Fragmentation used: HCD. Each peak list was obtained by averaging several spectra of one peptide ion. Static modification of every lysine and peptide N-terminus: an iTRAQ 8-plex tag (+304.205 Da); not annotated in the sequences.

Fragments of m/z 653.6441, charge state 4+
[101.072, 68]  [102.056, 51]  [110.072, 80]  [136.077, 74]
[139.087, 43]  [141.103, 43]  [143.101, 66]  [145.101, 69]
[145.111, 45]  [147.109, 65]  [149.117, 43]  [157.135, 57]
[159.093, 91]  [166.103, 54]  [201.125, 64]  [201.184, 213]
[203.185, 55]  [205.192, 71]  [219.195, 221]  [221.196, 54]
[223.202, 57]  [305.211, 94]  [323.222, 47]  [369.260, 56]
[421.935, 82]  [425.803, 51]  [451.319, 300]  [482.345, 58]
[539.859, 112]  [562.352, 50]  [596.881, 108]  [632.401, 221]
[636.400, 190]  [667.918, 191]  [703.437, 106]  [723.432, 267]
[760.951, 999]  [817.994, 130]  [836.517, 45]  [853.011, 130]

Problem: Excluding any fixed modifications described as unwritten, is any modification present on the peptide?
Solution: Nope.

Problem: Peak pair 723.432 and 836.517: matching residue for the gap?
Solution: Delta = 113.085; match: leucine or isoleucine (L/I) (residue mass 113.084).

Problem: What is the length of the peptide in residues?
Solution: Length: 17 residues.

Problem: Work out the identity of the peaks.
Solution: 451.32 [y1 +K], 636.40 [y3 +GQ], 723.43 [y4 +S], 836.52 [y5 +I], 369.26 [b1(2+) +K], 425.80 [b2(2+) +L], 482.35 [b3(2+) +L], 539.86 [b4(2+) +D], 596.88 [b5(2+) +N], 632.40 [b6(2+) +A], 667.92 [b7(2+) +A], 703.44 [b8(2+) +A], 760.95 [b9(2+) +D], 853.01 [b11(2+) +LA], 562.35 [y2-17], 201.13 [IS internal], 101.07 [imm Q], 305.21 [whole tag]

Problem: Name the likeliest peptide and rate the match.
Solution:
* KLLDNAAADLAAISGQK: confident

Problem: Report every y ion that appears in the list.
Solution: y1, y3, y4 and y5.

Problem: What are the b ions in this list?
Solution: b1, b2, b3, b4, b5, b6, b7, b8, b9 and b11.